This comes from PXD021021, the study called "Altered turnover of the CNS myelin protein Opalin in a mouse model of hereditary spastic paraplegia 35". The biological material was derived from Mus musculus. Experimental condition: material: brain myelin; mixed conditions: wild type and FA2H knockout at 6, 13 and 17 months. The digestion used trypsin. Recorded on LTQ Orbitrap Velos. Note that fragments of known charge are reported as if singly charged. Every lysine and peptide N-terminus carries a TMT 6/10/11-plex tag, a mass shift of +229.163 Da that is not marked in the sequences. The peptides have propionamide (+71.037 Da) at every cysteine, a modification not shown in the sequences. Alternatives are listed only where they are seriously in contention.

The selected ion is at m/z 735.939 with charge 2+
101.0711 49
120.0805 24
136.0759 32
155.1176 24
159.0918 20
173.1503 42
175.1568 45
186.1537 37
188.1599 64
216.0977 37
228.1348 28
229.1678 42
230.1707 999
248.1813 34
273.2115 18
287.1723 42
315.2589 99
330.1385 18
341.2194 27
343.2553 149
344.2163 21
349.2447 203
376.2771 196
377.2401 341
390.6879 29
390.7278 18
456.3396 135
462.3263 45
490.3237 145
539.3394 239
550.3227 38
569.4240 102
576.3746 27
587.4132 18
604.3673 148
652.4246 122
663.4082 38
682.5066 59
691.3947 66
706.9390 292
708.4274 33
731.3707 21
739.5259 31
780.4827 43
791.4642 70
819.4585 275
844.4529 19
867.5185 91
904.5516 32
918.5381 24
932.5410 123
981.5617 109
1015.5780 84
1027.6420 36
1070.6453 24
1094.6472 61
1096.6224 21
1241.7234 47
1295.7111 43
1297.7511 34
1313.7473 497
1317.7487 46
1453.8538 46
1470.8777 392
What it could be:
1) FLNSQIYK - 99%
Mods: only the fixed ones; Matched intensity: 61%; Backbone bonds with an ion: 7 of 7; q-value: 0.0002; Residues whose order the peaks leave open: none
Fragment assignments: cleaved tag at 230.17, precursor at 1470.88, b1 at 377.24, b5 at 819.46, y2 at 539.34, a1 at 349.24, y1 at 376.28, b3 at 604.37, b2 at 490.32, b6 at 932.54, y3 at 652.42, y6 at 981.56, y5 at 867.52, a5 at 791.46, b4 at 691.39, y7 at 1094.65, immonium Q at 101.07, a2 at 462.33, y4 at 780.48, a4 at 663.41, a6 at 904.55, immonium Y at 136.08, a3 at 576.37, immonium F at 120.08